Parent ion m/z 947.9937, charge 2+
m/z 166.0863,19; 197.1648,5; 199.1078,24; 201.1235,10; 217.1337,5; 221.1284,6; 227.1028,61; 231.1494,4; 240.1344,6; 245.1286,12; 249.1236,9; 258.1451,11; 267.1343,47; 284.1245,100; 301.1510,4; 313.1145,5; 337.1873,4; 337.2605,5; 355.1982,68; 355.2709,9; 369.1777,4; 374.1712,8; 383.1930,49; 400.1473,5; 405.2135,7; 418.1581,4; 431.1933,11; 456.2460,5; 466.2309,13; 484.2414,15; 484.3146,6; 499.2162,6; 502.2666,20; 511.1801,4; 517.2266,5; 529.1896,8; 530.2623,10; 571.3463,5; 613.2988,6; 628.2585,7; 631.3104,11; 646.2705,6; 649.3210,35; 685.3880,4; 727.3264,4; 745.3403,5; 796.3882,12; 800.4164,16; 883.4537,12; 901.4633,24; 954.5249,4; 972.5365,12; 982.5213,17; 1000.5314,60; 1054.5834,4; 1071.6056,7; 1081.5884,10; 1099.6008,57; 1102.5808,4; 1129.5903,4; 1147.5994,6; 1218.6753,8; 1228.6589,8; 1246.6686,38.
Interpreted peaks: [(284.12, "internal-PEG"), (227.10, "internal-PE"), (1000.53, "b9"), (1099.60, "b10"), (383.19, "internal-PEGV"), (267.13, "y2"), (1246.67, "b11"), (649.32, "y6"), (199.11, "internal-PE-CO"), (901.46, "b8"), (166.09, "y1"), (982.52, "b9-H2O"), (800.42, "b7"), (484.24, "internal-PEGVT"), (796.39, "y7"), (972.54, "a9"), (883.45, "b8-H2O"), (245.13, "internal-FP"), (258.15, "internal-GVT"), (431.19, "internal-FPEG"), (631.31, "y6-H2O"), (1081.59, "b10-H2O"), (201.12, "internal-TV"), (249.12, "y2-H2O"), (355.27, "b3"), (1218.68, "a11"), (374.17, "internal-FPE"), (1228.66, "b11-H2O"), (1071.61, "a10"), (405.21, "y4-H2O"), (484.31, "b4"), (240.13, "internal-GVT-H2O"), (217.13, "internal-FP-CO"), (337.26, "b3-H2O"), (571.35, "b5"), (685.39, "b6"), (418.16, "internal-SNDT")]
Suggested sequence: KLIESNDTVVFPEGVTF, secure, 99%
Modifications: none | Error: +0.2 ppm | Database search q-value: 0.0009 | Organism: Caenorhabditis elegans

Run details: Source organism: Caenorhabditis elegans. Sample conditions: strain: syp-4::ha(ie29); gfp::cosa-1(meIs8); genotype: HA-tagged SYP-4, GFP-tagged COSA-1; material: meiotic nuclei from germline; time: young adult (48 hours after L1); medium: peptone-enriched nematode growth medium with E. coli OP50; treatment: bait: anti-HA antibody (SYP-4::HA); extract: anti-HA immunoprecipitation, in-gel digestion. Digestion of the proteins employed chymotrypsin.